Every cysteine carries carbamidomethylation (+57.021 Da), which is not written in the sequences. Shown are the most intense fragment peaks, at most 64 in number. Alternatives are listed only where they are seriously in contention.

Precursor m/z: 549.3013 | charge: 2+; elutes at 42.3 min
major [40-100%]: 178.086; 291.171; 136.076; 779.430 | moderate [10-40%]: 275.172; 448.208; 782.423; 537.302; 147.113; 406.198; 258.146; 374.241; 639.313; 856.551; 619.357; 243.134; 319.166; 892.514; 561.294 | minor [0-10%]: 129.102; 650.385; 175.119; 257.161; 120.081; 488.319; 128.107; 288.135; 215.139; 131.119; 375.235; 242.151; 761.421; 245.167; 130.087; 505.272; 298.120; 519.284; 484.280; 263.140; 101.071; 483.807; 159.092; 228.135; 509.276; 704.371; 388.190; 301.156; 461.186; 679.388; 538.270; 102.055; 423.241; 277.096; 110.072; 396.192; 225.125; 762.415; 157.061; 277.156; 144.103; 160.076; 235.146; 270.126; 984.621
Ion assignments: 147.113 is y1 | 275.172 is y2 | 374.241 is y3 | 537.302 is y4 | 650.385 is y5 | 779.430 is y6 | 892.514 is y7 | 319.166 is b2 | 448.208 is b3 | 561.294 is b4 | 129.102 is y1-H2O | 130.087 is y1-NH3 | 257.161 is y2-H2O | 258.146 is y2-NH3 | 761.421 is y6-H2O | 301.156 is b2-H2O | 178.086 is a1 | 291.171 is a2 | 215.139 is internal-IE-CO | 225.125 is internal-IE-H2O | 228.135 is internal-VQ | 235.146 is internal-YV-CO | 243.134 is internal-IE | 263.140 is internal-YV | 277.156 is internal-IY | 388.190 is internal-EIY-H2O | 406.198 is internal-EIY | 519.284 is internal-IEIY | 101.071 is imm(Q) | 102.055 is imm(E) | 136.076 is imm(Y)
Candidate: (+42.01)-YIEIYVQK
How sure: almost certain
Mods: acetylation on the N-terminus

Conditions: Taxonomy: Homo sapiens. The proteins underwent trypsin digestion. Method used for fragmentation: HCD.